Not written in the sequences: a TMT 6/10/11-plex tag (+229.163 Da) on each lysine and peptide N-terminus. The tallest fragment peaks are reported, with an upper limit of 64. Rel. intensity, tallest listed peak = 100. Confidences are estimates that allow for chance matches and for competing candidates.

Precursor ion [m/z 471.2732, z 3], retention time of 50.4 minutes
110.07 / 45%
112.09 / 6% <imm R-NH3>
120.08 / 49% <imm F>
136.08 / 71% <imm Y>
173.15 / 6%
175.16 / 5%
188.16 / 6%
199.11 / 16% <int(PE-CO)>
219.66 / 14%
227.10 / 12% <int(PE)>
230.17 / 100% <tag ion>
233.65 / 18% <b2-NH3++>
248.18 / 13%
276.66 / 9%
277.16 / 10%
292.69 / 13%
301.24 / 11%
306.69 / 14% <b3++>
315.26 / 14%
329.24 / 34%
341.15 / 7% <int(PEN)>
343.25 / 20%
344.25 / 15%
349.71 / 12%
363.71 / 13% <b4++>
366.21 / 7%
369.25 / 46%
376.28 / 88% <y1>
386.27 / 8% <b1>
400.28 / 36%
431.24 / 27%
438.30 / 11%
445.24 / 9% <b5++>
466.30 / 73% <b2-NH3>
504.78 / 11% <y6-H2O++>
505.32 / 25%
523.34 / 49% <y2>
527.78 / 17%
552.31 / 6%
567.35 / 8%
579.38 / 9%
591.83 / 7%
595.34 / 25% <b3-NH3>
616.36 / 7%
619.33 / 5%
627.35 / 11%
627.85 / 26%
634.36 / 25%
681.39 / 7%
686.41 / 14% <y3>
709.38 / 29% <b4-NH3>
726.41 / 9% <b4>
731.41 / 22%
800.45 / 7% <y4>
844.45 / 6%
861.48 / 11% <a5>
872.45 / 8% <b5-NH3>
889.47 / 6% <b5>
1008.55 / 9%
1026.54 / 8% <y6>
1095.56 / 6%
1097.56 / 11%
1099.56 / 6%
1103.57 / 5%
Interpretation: RPENYFK - 99%
Elemental formula: C60[13C]8H104N14[15N]2O16
Calculated monoisotopic mass: 1410.8025 Da
Precursor error: -3.4 ppm

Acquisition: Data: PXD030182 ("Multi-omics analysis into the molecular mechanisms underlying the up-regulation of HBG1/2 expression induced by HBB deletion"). Organism(s): Homo sapiens. Sample details: strain: HUDEP2; material: cells; mixed conditions: wild type and HBB knockout. Enzymatic digestion was performed using trypsin. Instrument: LTQ Orbitrap; fragmentation: HCD.